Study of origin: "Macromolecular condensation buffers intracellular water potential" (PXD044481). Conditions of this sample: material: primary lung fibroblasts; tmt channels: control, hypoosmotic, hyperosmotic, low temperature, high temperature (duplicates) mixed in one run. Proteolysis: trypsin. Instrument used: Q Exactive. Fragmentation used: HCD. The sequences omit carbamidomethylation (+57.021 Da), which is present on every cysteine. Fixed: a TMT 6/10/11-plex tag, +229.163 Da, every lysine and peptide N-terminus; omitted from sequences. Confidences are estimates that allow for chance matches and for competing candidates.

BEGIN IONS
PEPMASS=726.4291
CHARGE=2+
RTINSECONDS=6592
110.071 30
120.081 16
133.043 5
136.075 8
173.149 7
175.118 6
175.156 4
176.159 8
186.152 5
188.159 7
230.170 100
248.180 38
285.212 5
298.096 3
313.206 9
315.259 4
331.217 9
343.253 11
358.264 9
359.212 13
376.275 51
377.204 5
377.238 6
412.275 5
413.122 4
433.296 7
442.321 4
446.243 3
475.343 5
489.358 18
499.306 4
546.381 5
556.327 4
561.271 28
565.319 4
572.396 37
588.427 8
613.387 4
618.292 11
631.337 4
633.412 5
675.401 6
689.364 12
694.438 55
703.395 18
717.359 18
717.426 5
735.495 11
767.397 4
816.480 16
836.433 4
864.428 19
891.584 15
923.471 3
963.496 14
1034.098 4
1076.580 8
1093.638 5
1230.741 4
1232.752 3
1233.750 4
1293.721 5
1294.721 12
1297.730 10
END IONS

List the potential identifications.
ESDGVFVLK [very strong, 99%]

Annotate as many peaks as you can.
y1 at 376.275; y2 at 489.358; y3 at 588.427; y4 at 735.495; y6 at 891.584; y8 at 1093.638; b1 at 359.212; b2 at 446.243; b3 at 561.271; b4 at 618.292; b5 at 717.359; b6 at 864.428; b7 at 963.496; b8 at 1076.580; y1-H2O at 358.264; a1 at 331.217; a5 at 689.364; a6 at 836.433; prec-H2O++ at 717.426; immonium F at 120.081; intact tag at 230.170

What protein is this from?
Immunoglobulin superfamily member 3 (Igsf3, Q6ZQA6), residues 354 to 362.

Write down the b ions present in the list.
b1, b2, b3, b4, b5, b6, b7 and b8.